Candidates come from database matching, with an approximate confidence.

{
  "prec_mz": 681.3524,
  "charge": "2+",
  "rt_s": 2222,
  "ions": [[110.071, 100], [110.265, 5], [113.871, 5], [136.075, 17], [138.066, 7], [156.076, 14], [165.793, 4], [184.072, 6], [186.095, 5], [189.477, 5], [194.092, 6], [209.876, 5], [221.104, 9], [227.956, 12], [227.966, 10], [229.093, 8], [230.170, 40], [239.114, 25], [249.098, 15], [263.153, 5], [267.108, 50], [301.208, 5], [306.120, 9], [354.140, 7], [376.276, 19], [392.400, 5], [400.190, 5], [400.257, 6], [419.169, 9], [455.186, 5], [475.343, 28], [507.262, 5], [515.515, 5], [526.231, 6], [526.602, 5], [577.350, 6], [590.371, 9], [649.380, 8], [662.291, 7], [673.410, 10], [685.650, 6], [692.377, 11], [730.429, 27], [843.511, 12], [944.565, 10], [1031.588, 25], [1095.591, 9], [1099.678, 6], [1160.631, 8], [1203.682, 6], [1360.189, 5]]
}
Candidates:
1. HESTLGM[+15.9949]DVK[+229.1629], 0.99
Modifications: oxidation on M7 and a TMT 6/10/11-plex tag on K10 | Formula: C54[13C]4H97N14[15N]O20S | Calculated monoisotopic mass: 1360.6860 Da | Error: +3.1 ppm | Matched intensity: 62% | Cleavages seen: 6 of 9 | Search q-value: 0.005 | Measured neutral mass: 1360.690 Da | Order taken from the database: H1-E2, L5-M7
Assigned peaks:
110.071  H immonium
230.170  whole tag
239.114  a(2)
249.098  b(2)-H2O
267.108  b(2)
354.140  b(3)
376.276  y(1)
455.186  b(4)
475.343  y(2)
590.371  y(3)
673.410  y(4)-CH4SO
730.429  y(5)-CH4SO
843.511  y(6)-CH4SO
944.565  y(7)-CH4SO
1031.588  y(8)-CH4SO
1095.591  y(8)
1160.631  y(9)-CH4SO

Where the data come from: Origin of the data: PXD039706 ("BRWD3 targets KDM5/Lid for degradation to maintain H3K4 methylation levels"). Sample source (organism): Drosophila melanogaster. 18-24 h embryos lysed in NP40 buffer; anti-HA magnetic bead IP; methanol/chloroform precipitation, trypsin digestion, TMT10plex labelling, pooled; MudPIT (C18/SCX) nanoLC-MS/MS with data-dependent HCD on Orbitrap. Recorded for this sample: material: embryos; time: 18-24 h after egg laying; extract: anti-HA immunoprecipitation; mixed conditions: BRWD3-HA IP and Oregon-R control IP, 3 replicates each. Peptides were generated by digestion with trypsin. Acquisition details: instrument Orbitrap Fusion, fragmentation HCD.